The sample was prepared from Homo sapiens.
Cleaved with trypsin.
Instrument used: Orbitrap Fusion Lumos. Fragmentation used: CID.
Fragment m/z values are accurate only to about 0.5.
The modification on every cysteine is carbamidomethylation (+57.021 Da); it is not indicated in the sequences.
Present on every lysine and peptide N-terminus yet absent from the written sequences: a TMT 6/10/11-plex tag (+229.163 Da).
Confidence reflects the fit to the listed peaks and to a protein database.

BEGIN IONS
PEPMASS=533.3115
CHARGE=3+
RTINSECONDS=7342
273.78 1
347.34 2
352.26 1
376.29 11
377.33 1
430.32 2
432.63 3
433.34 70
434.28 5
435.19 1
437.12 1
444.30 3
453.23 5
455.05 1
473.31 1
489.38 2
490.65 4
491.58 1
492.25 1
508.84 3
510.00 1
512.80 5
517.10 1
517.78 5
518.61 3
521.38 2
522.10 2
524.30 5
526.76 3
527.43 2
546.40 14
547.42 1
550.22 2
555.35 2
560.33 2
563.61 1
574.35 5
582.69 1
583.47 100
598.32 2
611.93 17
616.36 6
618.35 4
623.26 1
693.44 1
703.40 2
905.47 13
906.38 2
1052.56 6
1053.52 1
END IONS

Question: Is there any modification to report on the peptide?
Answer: The answer is no.

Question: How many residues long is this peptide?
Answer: 11 residues in total.

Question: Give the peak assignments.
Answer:
- 376.29: y1
- 433.34: y2
- 546.40: y3
- 430.32: b2
- 616.36: b4
- 703.40: b5
- 905.47: b7
- 453.23: b7 2+
- 1052.56: b8
- 526.76: b8 2+
- 583.47: b9 2+
- 611.93: b10 2+
- 444.30: b7-H2O 2+
- 517.78: b8-H2O 2+
- 574.35: b9-H2O 2+
- 489.38: a3
- 377.33: y1 iso1
- 434.28: y2 iso1
- 547.42: y3 iso1
- 906.38: b7 iso1
- 1053.52: b8 iso1

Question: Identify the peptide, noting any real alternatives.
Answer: SLSVSSDFLGK
Match confidence: 99%

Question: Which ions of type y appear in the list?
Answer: y1, y2 and y3.

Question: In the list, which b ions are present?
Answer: b2, b4, b5, b7, b8, b9 and b10.

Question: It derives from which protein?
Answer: Girdin (CCDC88A, Q3V6T2), residues 1713 to 1723.